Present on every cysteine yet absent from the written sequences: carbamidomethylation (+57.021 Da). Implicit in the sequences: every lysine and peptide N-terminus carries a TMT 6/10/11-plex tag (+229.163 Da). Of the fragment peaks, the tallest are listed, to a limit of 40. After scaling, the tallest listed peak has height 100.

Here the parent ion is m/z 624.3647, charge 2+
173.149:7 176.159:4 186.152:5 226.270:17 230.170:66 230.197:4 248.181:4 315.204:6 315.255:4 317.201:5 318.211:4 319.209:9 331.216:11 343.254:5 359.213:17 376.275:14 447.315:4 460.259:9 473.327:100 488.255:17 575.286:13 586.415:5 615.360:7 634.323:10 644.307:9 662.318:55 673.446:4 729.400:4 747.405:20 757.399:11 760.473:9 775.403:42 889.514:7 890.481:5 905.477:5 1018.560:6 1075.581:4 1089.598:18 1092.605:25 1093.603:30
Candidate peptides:
1. EESSIPK, probability 0.99
Formula: C49[13C]8H96N10[15N]2O18; Monoisotopic mass: 1246.7175 Da; Precursor error: -2.1 ppm; Backbone bonds with an ion: 6 of 6; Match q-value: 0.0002; Neutral mass: 1246.715 Da
What each peak is:
173.149 7 unassigned
176.159 4 unassigned
186.152 5 unassigned
226.270 17 unassigned
230.170 66 intact tag
230.197 4 unassigned
248.181 4 unassigned
315.204 6 unassigned
315.255 4 unassigned
317.201 5 unassigned
318.211 4 unassigned
319.209 9 unassigned
331.216 11 a1
343.254 5 unassigned
359.213 17 b1
376.275 14 y1
447.315 4 unassigned
460.259 9 a2
473.327 100 y2
488.255 17 b2
575.286 13 b3
586.415 5 y3
615.360 7 precursor-18^2+
634.323 10 a4
644.307 9 b4-18
662.318 55 b4
673.446 4 y4
729.400 4 unassigned
747.405 20 a5
757.399 11 b5-18
760.473 9 y5
775.403 42 b5
889.514 7 y6
890.481 5 unassigned
905.477 5 unassigned
1018.560 6 unassigned
1075.581 4 unassigned
1089.598 18 unassigned
1092.605 25 unassigned
1093.603 30 unassigned

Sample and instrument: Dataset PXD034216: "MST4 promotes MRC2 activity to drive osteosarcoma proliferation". Origin (species): Homo sapiens. Experimental condition: strain: SaOS-2; material: osteosarcoma cells; tmt mix: MST4 overexpression and empty vector control, three replicates each. The proteins were cleaved with trypsin. Measured on Orbitrap Fusion (HCD).